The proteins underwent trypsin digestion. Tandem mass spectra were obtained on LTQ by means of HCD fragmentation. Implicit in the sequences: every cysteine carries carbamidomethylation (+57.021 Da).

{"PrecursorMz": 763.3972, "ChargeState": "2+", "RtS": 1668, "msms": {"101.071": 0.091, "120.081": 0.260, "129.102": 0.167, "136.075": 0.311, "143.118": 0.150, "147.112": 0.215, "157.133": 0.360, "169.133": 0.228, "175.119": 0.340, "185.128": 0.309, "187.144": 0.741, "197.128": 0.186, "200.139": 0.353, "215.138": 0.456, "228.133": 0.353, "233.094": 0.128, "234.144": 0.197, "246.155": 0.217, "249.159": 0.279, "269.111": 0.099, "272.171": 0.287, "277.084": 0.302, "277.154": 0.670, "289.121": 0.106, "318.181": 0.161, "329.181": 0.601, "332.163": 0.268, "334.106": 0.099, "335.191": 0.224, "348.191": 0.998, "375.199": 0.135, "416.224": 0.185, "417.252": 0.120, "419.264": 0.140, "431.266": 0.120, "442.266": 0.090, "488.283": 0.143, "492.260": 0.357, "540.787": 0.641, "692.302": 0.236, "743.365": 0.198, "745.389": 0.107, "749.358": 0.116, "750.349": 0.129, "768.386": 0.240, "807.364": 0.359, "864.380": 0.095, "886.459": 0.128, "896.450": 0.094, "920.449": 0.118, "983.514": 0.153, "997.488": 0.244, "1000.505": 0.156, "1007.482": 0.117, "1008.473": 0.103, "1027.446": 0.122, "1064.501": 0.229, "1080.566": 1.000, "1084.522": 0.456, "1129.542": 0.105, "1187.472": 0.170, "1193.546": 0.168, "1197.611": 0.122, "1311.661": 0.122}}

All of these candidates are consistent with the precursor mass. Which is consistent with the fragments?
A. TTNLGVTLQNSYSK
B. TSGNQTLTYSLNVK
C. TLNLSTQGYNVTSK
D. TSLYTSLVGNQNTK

TLNLSTQGYNVTSK, labeled C.

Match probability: 0.99
Interpreted peaks:
y1 +K 147.112
y2 +S 234.144
y3 +T 335.191
y7 768.386
y8 +Q 896.450
y9 +T 997.488
y10 +S 1084.522
y11 +L 1197.611
y12 +N 1311.661
b2 +TL 215.138
b3 +N 329.181
b4 +L 442.266
y1-H2O 129.102
b2-H2O 197.128
a2 187.144
imm(Q) 101.071
imm(Y) 136.075